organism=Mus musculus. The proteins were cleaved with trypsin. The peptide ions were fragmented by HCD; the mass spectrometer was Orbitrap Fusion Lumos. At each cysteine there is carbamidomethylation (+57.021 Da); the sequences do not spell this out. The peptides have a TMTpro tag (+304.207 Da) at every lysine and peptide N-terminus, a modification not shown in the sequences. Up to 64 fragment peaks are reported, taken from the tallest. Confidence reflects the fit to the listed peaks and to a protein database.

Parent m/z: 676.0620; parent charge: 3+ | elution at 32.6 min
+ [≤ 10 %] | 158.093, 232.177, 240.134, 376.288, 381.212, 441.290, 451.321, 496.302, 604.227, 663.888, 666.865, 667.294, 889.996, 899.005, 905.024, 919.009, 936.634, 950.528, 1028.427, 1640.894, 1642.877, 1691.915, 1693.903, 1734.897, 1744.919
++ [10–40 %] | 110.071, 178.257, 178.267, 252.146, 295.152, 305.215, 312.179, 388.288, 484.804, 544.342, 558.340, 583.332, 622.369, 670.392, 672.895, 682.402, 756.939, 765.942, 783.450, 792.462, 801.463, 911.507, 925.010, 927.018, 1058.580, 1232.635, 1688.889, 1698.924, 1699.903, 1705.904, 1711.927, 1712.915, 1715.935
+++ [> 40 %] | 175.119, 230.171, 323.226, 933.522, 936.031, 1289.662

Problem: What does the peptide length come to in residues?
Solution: The peptide is 13 residues long.

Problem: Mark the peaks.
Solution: 175.119: y1 +R; 312.179: y2 +H; 496.302: y4 +AL; 583.332: y5 +S; 682.402: y6 +V; 783.450: y7 +T; 911.507: y8 +Q; 1058.580: y9 +F; 1232.635: y11 +SS; 1289.662: y12 +G; 441.290: b3(2+) +KGS; 484.804: b4(2+) +S; 558.340: b5(2+) +F; 622.369: b6(2+) +Q; 672.895: b7(2+) +T; 765.942: b9(2+) +VS; 801.463: b10(2+) +A; 158.093: y1-17; 295.152: y2-17; 663.888: b7-18(2+); 756.939: b9-18(2+); 792.462: b10-18(2+); 670.392: parent-17(3+); 110.071: imm(H); 305.215: intact tag

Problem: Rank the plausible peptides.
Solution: KGSSFQTVSALHR (99%)

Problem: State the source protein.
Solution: Myosin-6 (Myh6, Q02566), residues 642 to 654; it is shared, with other genes numbering 1.

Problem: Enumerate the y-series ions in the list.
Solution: y1, y2, y4, y5, y6, y7, y8, y9, y11 and y12.